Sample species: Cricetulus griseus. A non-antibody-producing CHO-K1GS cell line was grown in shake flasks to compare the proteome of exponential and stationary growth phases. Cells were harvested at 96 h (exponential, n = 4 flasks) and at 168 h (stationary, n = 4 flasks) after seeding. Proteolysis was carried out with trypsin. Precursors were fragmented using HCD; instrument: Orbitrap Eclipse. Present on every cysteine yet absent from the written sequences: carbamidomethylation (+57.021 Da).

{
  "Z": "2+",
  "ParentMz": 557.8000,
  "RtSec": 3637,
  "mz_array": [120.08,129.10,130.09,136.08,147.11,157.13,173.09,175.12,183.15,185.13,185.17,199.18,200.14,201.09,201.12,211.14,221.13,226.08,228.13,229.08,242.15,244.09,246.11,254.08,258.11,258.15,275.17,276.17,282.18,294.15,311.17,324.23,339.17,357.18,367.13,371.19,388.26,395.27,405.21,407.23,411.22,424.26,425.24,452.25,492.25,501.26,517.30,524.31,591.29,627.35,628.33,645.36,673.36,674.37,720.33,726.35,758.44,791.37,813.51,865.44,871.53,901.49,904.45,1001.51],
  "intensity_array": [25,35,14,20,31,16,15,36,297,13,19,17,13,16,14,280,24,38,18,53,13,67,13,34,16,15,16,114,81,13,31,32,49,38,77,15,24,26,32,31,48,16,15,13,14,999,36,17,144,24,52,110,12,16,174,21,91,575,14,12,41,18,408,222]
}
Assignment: IPLAEWETR
Estimated confidence: 0.99
Mods: none; Monoisotopic mass: 1113.5819 Da; Intensity explained: 74%; Bonds covered: 8 of 8; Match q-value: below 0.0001; Neutral mass: 1113.585 Da; Stretches of unproven order: none
Interpreted peaks: {"501.26": "y8^2", "791.37": "y6", "904.45": "y7", "183.15": "a2", "211.14": "b2", "1001.51": "y8", "720.33": "y5", "591.29": "y4", "276.17": "y2", "282.18": "PLA internal", "411.22": "PLAE internal", "175.12": "y1", "324.23": "b3", "405.21": "y3", "395.27": "b4", "726.35": "PLAEWE internal", "524.31": "b5", "201.09": "AE internal", "157.13": "LA-CO internal", "173.09": "AE-CO internal", "492.25": "y8-H2O^2", "185.13": "LA internal"}